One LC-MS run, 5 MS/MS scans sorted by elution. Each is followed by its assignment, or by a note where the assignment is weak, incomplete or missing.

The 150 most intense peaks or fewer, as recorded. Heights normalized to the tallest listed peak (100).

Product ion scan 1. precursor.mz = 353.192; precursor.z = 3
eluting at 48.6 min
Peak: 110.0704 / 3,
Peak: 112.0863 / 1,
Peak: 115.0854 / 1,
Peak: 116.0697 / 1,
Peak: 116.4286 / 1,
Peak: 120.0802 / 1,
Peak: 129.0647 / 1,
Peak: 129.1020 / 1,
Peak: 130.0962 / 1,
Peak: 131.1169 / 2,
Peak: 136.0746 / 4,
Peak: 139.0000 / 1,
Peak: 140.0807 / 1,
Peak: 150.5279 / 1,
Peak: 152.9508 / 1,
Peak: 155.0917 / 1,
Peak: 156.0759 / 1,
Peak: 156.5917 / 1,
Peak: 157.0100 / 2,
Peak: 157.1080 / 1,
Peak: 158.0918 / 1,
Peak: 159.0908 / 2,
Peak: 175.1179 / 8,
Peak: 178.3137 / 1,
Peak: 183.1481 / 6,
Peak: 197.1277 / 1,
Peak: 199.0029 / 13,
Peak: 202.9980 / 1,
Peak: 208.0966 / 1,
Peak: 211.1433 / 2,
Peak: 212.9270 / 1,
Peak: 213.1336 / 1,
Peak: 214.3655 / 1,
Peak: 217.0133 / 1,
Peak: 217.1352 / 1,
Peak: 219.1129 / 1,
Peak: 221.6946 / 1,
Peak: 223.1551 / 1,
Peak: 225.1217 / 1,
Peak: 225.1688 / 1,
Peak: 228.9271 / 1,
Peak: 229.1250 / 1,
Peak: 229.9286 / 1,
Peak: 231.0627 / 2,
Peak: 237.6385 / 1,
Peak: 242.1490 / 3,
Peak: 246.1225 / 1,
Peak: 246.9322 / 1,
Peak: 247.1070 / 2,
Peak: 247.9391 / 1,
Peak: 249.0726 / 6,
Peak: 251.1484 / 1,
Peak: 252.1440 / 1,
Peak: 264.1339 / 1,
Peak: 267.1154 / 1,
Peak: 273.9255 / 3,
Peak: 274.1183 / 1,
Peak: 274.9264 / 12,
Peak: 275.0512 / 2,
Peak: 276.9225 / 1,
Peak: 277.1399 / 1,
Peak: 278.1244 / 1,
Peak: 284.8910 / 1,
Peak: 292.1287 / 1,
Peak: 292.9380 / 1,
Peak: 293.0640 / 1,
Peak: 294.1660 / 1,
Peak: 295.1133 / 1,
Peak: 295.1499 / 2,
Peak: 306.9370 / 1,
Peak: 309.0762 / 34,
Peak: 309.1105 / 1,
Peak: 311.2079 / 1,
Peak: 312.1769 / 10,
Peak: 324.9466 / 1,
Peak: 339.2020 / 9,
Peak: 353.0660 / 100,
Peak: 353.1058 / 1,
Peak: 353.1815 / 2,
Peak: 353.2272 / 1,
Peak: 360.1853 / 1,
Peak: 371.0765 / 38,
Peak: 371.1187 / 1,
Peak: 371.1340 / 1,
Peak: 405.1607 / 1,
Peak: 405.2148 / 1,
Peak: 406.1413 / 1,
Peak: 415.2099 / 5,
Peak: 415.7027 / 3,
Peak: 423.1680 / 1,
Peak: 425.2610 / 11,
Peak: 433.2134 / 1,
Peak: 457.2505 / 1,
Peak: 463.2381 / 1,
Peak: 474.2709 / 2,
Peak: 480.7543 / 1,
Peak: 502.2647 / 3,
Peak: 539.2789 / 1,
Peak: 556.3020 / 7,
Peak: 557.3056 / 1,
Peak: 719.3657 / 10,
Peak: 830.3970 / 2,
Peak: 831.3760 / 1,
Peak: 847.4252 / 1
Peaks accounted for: imm(H) (110.0704), imm(R-17) (112.0863), imm(Y) (136.0746), y2^2+ (156.5917), y1-18 (157.1080), y1-17 (158.0918), y1 (175.1179), a2 (183.1481), b2 (211.1433), y3^2+ (213.1336), y2-18 (294.1660), y2-17 (295.1499), a3 (311.2079), y2 (312.1769), b3 (339.2020), y5^2+ (360.1853), internal-LQY (405.2148), y6-17^2+ (415.7027), internal-QYM (423.1680), y3 (425.2610), a4 (474.2709), y7^2+ (480.7543), b4 (502.2647), y4-17 (539.2789), y4 (556.3020), y4 isotope (557.3056), y5 (719.3657), y6-17 (830.3970), y6 (847.4252)
Putative peptide: PLQYMLHR (almost certain, 99%)
Chemical formula: C48H76N14O11S; Monoisotopic mass: 1056.5539 Da; Backbone bonds with an ion: 7 of 7; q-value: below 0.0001; Observed mass: 1056.554 Da

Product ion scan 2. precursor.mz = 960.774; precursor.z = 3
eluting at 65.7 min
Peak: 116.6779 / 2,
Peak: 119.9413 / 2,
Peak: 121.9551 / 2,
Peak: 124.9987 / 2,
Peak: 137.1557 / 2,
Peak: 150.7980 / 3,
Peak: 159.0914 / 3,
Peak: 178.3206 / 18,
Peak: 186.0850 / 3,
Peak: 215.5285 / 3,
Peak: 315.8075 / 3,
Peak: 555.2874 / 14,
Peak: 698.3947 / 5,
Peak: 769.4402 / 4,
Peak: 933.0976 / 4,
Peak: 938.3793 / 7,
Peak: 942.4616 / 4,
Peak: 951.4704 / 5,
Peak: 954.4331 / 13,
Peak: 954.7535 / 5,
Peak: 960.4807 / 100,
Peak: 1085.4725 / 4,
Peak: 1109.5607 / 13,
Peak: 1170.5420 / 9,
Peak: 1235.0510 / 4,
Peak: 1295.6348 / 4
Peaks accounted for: imm(W) (159.0914), y11^2+ (555.2874), y7 (698.3947), y8 (769.4402), prec-18^3+ (954.4331), prec-17^3+ (954.7535), y19^2+ (1085.4725), y11 (1109.5607), y21^2+ (1170.5420), y22^2+ (1235.0510), y13 (1295.6348)
Putative peptide: QPGQEGLM[Oxidation]C[Nethylmaleimide]EALWADPQDAPGRGPSK picked at isotope +1 (more likely than not, 65%); alternatively QPGQEGLMC[Nethylmaleimide]EALW[Oxidation]ADPQDAPGRGPSK picked at isotope +1 (less likely, 25%)
The fragments leave the site open.
Observed mass: 2879.300 Da (M+1 peak)

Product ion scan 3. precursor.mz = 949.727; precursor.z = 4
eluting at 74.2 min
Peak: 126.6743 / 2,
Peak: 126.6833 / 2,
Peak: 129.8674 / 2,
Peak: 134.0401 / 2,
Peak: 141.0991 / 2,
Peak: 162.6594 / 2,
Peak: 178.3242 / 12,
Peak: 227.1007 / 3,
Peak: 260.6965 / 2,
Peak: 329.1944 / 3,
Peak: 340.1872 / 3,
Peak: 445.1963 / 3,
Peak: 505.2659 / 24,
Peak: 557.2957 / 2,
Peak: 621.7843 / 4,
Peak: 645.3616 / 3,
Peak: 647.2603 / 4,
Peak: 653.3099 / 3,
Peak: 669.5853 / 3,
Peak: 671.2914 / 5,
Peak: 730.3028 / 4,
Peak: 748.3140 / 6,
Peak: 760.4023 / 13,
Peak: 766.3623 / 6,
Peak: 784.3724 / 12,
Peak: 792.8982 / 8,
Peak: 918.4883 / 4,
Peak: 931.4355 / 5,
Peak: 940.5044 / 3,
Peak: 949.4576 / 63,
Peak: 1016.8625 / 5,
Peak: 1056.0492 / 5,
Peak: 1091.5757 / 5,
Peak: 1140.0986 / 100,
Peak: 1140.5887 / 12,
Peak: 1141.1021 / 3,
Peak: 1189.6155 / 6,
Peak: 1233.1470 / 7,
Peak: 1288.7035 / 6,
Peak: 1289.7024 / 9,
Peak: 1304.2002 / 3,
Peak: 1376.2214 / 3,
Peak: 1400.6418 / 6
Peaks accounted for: b6 (647.2603), b7-18 (730.3028), b7 (748.3140), y21^3+ (760.4023), y16^2+ (918.4883), y30^3+ (1016.8625), y19^2+ (1056.0492), y20^2+ (1091.5757), y21^2+ (1140.0986), y22^2+ (1189.6155), y23^2+ (1233.1470), y25^2+ (1304.2002), y27^2+ (1376.2214), b15-18 (1400.6418)
Putative peptide: PDASFETPSIGSAASVPASSTSSSSRPSNIILWVHPR (highly likely, 90%)
Chemical formula: C165H259N47O56; Monoisotopic mass: 3794.8864 Da; Backbone bonds with an ion: 10 of 36; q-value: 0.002; Protein match: P-loop containing nucleoside triphosphate hydrolase protein (FGENESH: predicted gene_2.154, A0A0K3C5Z9); Observed mass: 3794.879 Da

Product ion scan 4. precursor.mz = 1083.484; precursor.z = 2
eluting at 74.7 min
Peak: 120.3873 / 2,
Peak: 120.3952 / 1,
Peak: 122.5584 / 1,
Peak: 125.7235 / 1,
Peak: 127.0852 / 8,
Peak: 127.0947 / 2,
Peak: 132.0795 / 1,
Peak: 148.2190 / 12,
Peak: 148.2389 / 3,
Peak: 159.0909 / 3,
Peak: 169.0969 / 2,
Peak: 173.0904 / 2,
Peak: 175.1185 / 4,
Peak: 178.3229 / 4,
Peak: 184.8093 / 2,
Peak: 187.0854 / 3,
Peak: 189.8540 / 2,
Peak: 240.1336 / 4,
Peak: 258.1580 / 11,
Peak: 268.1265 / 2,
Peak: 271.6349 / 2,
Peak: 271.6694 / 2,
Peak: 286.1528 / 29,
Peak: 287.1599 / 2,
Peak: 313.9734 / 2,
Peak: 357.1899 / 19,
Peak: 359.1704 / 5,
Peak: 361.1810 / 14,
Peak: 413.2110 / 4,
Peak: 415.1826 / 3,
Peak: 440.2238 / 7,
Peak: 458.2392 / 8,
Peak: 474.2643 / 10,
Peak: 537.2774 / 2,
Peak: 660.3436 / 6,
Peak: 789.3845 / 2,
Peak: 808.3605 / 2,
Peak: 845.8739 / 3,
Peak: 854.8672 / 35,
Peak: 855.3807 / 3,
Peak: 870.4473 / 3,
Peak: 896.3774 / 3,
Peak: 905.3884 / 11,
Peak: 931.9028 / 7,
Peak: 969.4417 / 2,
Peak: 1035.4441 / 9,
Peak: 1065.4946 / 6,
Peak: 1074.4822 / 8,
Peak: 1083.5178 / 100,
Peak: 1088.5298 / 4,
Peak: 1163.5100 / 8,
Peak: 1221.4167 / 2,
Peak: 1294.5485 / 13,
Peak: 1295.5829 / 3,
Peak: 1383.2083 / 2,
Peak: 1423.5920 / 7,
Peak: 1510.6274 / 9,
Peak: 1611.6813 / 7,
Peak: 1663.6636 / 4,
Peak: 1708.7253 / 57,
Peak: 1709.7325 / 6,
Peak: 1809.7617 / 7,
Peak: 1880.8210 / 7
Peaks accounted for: imm(W) (159.0909), y1 (175.1185), a2 (258.1580), b2 (286.1528), b3 (357.1899), internal-WAT (359.1704), y3 (361.1810), internal-PTSE (415.1826), b4-18 (440.2238), b4 (458.2392), y4 (474.2643), b5-18 (537.2774), y5 (660.3436), y6 (789.3845)
Putative peptide: VWATPTSEM[Oxidation]QC[Nethylmaleimide]EWLGER picked at isotope +2 (almost certain, 99%)
Chemical formula: C94H138N24O31S2; Monoisotopic mass: 2162.9401 Da; Backbone bonds with an ion: 8 of 16; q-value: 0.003; Observed mass: 2164.953 Da (M+2 peak)

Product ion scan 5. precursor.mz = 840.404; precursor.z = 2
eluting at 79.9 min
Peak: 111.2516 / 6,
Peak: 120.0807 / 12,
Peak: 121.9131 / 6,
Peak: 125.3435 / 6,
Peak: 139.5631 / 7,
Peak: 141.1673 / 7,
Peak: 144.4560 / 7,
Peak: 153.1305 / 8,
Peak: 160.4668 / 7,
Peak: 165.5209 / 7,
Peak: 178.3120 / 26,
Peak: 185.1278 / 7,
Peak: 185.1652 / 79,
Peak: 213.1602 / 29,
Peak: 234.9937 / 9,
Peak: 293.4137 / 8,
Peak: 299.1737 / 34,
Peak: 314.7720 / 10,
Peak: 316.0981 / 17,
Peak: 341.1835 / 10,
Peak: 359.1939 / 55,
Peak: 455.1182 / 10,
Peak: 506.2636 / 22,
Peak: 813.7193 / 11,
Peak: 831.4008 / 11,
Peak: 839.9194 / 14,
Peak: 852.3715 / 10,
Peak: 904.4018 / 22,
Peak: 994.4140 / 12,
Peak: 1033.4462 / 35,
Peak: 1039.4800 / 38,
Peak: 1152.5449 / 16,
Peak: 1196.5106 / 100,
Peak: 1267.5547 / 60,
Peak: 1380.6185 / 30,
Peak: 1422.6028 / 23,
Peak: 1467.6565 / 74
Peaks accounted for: b2 (185.1278), b3 (299.1737), prec-17^2+ (831.4008), y7 (904.4018), y8 (1033.4462), y9 (1196.5106), y10 (1267.5547), y11 (1380.6185)
Putative peptide: LANLAYEMC[Nethylmaleimide]EAAVR picked at isotope +1 (highly likely, 90%)
Chemical formula: C72H115N19O23S2; Monoisotopic mass: 1677.7855 Da; Backbone bonds with an ion: 6 of 13; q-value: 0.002; Observed mass: 1678.793 Da (M+1 peak)

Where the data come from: The study's record names Yarrowia lipolytica and Rhodotorula toruloides. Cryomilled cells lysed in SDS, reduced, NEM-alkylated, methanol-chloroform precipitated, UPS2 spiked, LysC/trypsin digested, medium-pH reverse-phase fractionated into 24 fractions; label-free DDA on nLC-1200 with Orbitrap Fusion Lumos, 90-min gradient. The sample: strain: IFO0880; material: cells; method: label-free data-dependent acquisition, Orbitrap Fusion Lumos. Protease: trypsin. The method of fragmentation was HCD.